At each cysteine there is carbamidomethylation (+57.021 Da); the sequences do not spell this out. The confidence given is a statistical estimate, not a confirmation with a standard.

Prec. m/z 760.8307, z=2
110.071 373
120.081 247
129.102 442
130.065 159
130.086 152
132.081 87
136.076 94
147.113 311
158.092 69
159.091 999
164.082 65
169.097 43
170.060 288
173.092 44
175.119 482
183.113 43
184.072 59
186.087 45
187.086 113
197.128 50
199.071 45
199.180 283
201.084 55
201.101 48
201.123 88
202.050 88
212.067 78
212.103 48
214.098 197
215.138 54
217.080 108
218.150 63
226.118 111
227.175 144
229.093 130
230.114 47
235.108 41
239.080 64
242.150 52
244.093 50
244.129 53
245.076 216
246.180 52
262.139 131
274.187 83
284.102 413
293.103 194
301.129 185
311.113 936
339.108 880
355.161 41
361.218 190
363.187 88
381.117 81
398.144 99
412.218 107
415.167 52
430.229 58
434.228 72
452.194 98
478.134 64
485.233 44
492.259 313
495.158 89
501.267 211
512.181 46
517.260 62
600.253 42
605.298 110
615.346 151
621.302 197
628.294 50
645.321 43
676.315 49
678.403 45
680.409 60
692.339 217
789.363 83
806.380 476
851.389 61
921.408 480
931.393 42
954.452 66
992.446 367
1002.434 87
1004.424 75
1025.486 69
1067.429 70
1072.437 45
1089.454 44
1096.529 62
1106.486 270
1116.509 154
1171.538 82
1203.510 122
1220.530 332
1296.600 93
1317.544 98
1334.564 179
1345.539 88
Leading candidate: WNNNADNAEMSVR
Match probability: 0.99
Other candidates: none close
Formula: C61H93N21O23S | Theoretical neutral mass: 1519.6474 Da | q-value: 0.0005 | Protein: Menin (LOC118265296, A0A9R0EHK5) | Protein positions: 484-496
Fragment annotation: 158.092 is y1-NH3, 159.091 is imm. W, 175.119 is y1, 274.187 is y2, 284.102 is b2-NH3, 301.129 is b2, 361.218 is y3, 398.144 is b3-NH3, 415.167 is b3, 492.259 is y4, 600.253 is b5, 621.302 is y5, 692.339 is y6, 806.380 is y7, 921.408 is y8, 992.446 is y9, 1089.454 is y10-NH3, 1106.486 is y10, 1203.510 is y11-NH3, 1220.530 is y11, 1317.544 is y12-NH3, 1334.564 is y12

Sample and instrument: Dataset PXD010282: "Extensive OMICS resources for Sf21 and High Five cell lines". Organisms in this study: Spodoptera frugiperda and Trichoplusia ni. Peptides were produced with trypsin as the protease. Multiply charged fragments may be listed at their singly charged m/z, since the data were charge-deconvoluted.